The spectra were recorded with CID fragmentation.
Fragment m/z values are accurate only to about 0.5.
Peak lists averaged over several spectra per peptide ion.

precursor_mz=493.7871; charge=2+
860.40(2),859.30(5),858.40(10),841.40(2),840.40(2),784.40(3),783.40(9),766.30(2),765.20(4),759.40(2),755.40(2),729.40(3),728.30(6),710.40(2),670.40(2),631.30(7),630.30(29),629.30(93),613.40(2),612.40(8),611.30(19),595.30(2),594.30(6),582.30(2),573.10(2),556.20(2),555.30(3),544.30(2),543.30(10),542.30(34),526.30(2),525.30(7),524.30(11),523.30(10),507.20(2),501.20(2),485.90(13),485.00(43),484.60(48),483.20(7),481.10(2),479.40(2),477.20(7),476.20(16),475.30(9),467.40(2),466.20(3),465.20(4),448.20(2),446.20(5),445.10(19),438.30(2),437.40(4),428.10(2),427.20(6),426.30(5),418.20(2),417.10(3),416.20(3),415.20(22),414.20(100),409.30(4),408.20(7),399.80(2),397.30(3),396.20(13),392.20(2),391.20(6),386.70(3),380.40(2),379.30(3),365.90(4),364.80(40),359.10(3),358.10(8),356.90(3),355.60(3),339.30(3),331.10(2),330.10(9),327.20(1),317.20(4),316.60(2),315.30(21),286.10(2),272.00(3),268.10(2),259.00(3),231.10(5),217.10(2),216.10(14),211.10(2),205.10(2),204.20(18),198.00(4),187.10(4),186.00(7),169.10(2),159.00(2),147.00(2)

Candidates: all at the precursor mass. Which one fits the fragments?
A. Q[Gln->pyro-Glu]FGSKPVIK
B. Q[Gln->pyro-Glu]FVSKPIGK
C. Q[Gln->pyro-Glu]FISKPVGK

The answer is B. Count of matched b and y ions: 8 for A, 19 for B and 10 for C.

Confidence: 99%
Fragment assignments: y2 at 204.20; a2 at 231.10; b2 at 259.00; y6^2+ at 315.30; y3 at 317.20; a3 at 330.10; b3 at 358.10; b3 iso1 at 359.10; y7^2+ at 364.80; y4-H2O at 396.20; y4-H2O iso1 at 397.30; y4 at 414.20; y4 iso1 at 415.20; b4-H2O at 427.20; b4 at 445.10; b4 iso1 at 446.20; precursor-H2O^2+ at 484.60; y5-H2O at 524.30; y5 at 542.30; y5 iso1 at 543.30; b5-H2O at 555.30; y6-H2O at 611.30; y6-H2O iso1 at 612.40; y6 at 629.30; y6 iso1 at 630.30; y7-H2O at 710.40; b7 at 783.40; b7 iso1 at 784.40; b8 at 840.40; y8-NH3 at 858.40; y8-NH3 iso1 at 859.30